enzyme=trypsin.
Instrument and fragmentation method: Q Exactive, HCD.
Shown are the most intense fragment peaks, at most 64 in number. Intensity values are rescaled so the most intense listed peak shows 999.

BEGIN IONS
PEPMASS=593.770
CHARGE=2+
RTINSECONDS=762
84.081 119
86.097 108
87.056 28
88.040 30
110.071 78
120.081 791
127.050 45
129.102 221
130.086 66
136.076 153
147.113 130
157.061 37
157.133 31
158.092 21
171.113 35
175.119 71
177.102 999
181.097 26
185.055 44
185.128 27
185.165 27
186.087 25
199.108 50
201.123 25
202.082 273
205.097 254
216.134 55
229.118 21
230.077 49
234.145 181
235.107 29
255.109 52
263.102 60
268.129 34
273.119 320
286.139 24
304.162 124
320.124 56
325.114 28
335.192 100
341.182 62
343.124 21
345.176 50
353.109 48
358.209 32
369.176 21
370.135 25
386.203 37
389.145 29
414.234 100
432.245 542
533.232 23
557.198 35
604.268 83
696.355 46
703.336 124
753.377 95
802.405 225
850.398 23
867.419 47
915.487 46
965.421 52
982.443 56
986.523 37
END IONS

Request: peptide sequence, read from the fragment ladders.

The precursor's neutral mass is 1185.525 Da, given m/z 593.770 and charge 2+.

With water plus a proton (19.018) as the starting point, the y ladder from the C-terminus reads:
y1 147.113: +128.095 = K
y2 234.145: +87.032 = S
y3 335.192: +101.047 = T
y4 432.245: +97.053 = P
y6 696.355: +264.110 = a gap that could be T + Y
y7 753.377: +57.022 = G
y8 867.419: +114.042 = N
y9 982.443: +115.024 = D
MH+ exceeds the last y ion by 204.09, corresponding to a gap that could be F + G

Beginning at a proton (1.007), read the b ions from the N-terminus:
b2 205.097: +204.090 = a gap that could be F + G
b3 320.124: +115.027 = D

Sequence with mass gaps: <204.090>DNG<264.110>PTSK.

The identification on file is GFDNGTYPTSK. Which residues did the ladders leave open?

204.090 Da is GF, whose residues add up to 204.090.
264.110 Da is TY, whose residues add up to 264.111.
Total: 1185.530 Da calculated, 1185.525 Da from the precursor.

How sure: 90%
Assigned peaks: [(147.113, "y_1 +K"), (234.145, "y_2 +S"), (335.192, "y_3 +T"), (432.245, "y_4 +P"), (696.355, "y_6 +TY"), (753.377, "y_7 +G"), (867.419, "y_8 +N"), (982.443, "y_9 +D"), (205.097, "b_2 +GF"), (320.124, "b_3 +D"), (129.102, "y_1-H2O"), (130.086, "y_1-NH3"), (216.134, "y_2-H2O"), (414.234, "y_4-H2O"), (850.398, "y_8-NH3"), (965.421, "y_9-NH3"), (177.102, "a_2"), (171.113, "int PT-CO"), (181.097, "int PT-H2O"), (199.108, "int PT"), (202.082, "int DN-CO"), (230.077, "int DN"), (235.107, "int FD-CO"), (255.109, "int NGT-H2O"), (263.102, "int FD"), (268.129, "int PTS-H2O"), (273.119, "int NGT"), (286.139, "int PTS"), (84.081, "Imm-K-NH3"), (87.056, "Imm-N"), (88.040, "Imm-D"), (120.081, "Imm-F"), (136.076, "Imm-Y")]